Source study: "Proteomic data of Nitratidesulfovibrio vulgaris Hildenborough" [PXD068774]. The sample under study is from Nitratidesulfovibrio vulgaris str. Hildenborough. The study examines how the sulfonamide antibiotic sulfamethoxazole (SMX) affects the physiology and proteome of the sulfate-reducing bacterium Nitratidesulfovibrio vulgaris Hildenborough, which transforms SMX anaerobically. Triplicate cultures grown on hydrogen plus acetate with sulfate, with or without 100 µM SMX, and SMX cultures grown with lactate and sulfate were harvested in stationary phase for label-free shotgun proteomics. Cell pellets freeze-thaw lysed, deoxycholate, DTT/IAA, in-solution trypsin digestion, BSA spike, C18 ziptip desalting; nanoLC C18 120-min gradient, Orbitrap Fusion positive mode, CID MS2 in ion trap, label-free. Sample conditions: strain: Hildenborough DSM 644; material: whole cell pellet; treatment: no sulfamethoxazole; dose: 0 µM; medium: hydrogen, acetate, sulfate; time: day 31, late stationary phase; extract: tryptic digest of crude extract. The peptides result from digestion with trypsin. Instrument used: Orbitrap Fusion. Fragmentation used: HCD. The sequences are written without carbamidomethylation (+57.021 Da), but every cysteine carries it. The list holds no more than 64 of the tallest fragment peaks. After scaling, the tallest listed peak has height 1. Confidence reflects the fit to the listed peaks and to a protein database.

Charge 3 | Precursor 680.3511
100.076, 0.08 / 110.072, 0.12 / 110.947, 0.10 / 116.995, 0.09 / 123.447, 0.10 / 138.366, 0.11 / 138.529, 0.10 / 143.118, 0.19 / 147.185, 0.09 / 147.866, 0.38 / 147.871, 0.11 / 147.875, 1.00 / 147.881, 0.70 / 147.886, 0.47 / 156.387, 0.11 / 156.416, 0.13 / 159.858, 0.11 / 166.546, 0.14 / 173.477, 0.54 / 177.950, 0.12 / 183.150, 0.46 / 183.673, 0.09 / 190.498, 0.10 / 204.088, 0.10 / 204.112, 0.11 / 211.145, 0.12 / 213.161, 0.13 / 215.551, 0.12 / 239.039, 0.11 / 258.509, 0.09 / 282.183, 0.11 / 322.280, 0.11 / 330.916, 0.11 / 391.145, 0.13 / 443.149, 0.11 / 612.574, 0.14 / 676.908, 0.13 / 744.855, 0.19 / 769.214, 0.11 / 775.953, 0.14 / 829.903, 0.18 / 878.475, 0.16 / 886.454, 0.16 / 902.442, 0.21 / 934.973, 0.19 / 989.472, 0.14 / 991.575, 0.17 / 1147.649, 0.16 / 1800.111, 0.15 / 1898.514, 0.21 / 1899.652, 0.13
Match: AVPLAVSGAFHSPLMDEAAR
Match confidence: 0.90
Formula: C90H143N25O27S
Matched intensity: 15%
Backbone bonds with an ion: 6 of 19
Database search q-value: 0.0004
From protein: Malonyl CoA-acyl carrier protein transacylase (fabD, Q72CN4)
Residues: 193-212
Fragment ions: 902.442 [y8], 989.472 [y9], 744.855 [y14²⁺], 829.903 [y16²⁺], 886.454 [y17²⁺], 934.973 [y18²⁺], 143.118 [a2], 110.072 [imm. H]